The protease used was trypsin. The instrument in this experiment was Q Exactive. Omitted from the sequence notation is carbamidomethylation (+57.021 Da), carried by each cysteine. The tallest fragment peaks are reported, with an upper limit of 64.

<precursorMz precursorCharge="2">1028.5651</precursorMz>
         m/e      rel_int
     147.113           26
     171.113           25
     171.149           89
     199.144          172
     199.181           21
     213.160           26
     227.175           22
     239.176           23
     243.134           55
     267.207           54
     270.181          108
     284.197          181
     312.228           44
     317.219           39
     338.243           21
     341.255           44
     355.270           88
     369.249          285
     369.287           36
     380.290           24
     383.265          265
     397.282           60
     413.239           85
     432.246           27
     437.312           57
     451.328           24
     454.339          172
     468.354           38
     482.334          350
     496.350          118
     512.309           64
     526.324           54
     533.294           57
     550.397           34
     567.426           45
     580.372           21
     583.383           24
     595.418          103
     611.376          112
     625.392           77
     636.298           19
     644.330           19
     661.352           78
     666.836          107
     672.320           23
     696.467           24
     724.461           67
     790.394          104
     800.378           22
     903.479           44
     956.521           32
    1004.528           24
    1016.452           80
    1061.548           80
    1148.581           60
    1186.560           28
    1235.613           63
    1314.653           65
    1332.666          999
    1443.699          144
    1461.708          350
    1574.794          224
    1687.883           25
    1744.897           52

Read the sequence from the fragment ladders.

The precursor appears at m/z 1028.5651 with charge 2+; its neutral mass is 2055.116 Da.

Starting from water plus a proton (19.018), the y series reads from the C-terminus:
y1 147.113: +128.095 = K
y3 317.219: +170.106 = perhaps A + V, or G + L/I (order unknown)
y4 432.246: +115.027 = D
y5 533.294: +101.048 = T
y6 661.352: +128.058 = Q
y7 790.394: +129.042 = E
y8 903.479: +113.085 = L/I
y9 1004.528: +101.049 = T
y10 1061.548: +57.020 = G
y11 1148.581: +87.033 = S
y12 1235.613: +87.032 = S
y13 1332.666: +97.053 = P
y14 1461.708: +129.042 = E
y15 1574.794: +113.086 = L/I
y16 1687.883: +113.089 = L/I
y17 1744.897: +57.014 = G
From the last y ion to the intact peptide (MH+): 311.23 = an unresolved gap

b fragments, read from the N-terminus, starting with one proton (1.007):
b2 199.144: +198.137 = a gap consistent with V + V
b3 312.228: +113.084 = L/I
b4 369.249: +57.021 = G
b5 482.334: +113.085 = L/I
b6 595.418: +113.084 = L/I
b7 724.461: +129.043 = E

Together the steps give <198.137>LGLLEPSSGTLEQTD<170.106>K, with each open stretch written as its mass. I and L are not distinguished.

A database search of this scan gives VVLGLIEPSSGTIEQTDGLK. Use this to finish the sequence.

VV weighs 198.137, for the gap of 198.137.
GL weighs 170.106, for the gap of 170.106.
The peptide's calculated mass is 2055.110 Da.

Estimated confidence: 0.99
Fragment assignments:
y13	1332.666
b5	482.334
y14	1461.708
b4	369.249
VLGL internal	383.265
y15	1574.794
LGL internal	284.197
a5	454.339
b2	199.144
y14-H2O	1443.699
VLG internal	270.181
y13^2	666.836
y7	790.394
b6	595.418
a2	171.149
GLIE internal	413.239
y10	1061.548
y6	661.352
b7	724.461
y13-H2O	1314.653
y12	1235.613
y11	1148.581
LGLI internal	397.282
y5	533.294
IE internal	243.134
y17	1744.897
a6	567.426
b3	312.228
y8	903.479
a4	341.255
y3	317.219
y4	432.246
y1	147.113
VL internal	213.160
LG internal	171.113
y16	1687.883
y9	1004.528
a7	696.467
LI internal	227.175
LI-CO internal	199.181
y6-NH3	644.330